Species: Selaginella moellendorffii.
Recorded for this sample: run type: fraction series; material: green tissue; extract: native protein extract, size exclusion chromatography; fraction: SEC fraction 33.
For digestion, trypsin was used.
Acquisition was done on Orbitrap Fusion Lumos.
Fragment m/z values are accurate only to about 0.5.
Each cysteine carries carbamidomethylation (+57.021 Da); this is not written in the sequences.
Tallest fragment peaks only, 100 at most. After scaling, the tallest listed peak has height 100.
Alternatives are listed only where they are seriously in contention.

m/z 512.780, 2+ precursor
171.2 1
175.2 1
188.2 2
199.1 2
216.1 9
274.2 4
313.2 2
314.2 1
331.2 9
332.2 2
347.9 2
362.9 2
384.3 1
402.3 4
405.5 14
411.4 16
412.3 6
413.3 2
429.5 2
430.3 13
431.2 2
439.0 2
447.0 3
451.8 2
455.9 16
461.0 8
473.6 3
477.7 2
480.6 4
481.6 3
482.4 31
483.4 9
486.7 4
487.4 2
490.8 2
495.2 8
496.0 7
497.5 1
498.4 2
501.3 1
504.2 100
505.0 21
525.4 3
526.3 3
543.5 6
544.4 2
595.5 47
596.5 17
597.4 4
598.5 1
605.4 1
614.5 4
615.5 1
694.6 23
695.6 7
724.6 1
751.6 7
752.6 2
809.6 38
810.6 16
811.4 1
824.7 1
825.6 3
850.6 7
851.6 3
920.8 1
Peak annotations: 504.2 = parent-H2O^2 | 595.5 = y5 | 809.6 = y7 | 482.4 = y4 | 694.6 = y6 | 455.9 = y8^2 | 810.6 = y7 iso1 | 411.4 = y3 | 405.5 = y7^2 | 430.3 = b4 | 216.1 = b2 | 331.2 = b3 | 483.4 = y4 iso1 | 695.6 = y6 iso1 | 751.6 = b7 | 850.6 = b8 | 543.5 = b5 | 402.3 = a4 | 614.5 = b6 | 274.2 = y2 | 851.6 = b8 iso1 | 526.3 = b5-NH3 | 525.4 = b5-H2O | 199.1 = b2-NH3 | 347.9 = y6^2 | 752.6 = b7 iso1 | 313.2 = b3-H2O | 431.2 = b4 iso1 | 544.4 = b5 iso1 | 615.5 = b6 iso1
Call: NTDVLAHVR
Confidence in the match: 99%
Also possible: none found
Molecular formula: C43H73N15O14
Bond coverage: 8 of 8
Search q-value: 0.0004
Neutral mass: 1023.545 Da